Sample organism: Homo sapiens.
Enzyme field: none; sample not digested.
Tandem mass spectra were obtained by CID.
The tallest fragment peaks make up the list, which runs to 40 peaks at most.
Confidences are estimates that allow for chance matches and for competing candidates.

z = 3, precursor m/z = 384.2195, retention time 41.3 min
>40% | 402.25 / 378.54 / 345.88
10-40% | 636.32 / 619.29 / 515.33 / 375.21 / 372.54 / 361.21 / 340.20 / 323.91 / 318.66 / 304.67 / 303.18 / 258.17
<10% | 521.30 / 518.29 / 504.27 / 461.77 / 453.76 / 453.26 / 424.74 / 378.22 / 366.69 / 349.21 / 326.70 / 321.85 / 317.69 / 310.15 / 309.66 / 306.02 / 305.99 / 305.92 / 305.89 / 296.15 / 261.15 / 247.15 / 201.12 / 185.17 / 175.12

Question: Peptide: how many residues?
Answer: Length: 9 residues.

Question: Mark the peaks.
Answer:
- 175.12: y1 +R
- 303.18: y2 +Q
- 402.25: y3 +V
- 515.33: y4 +I
- 258.17: y4^2
- 326.70: y5^2 +H
- 461.77: y7^2 +RN
- 345.88: y8^3 +I
- 636.32: b5
- 318.66: b5^2
- 375.21: b6^2 +I
- 424.74: b7^2 +V
- 453.26: y7-NH3^2
- 619.29: b5-NH3
- 309.66: b5-H2O^2
- 310.15: b5-NH3^2
- 366.69: b6-NH3^2
- 201.12: a2
- 378.22: precursor-H2O^3
- 378.54: precursor-NH3^3
- 521.30: int(IRNH)

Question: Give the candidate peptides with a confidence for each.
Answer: DIRNHIVQR
P(correct): 99%
Other contenders: nothing close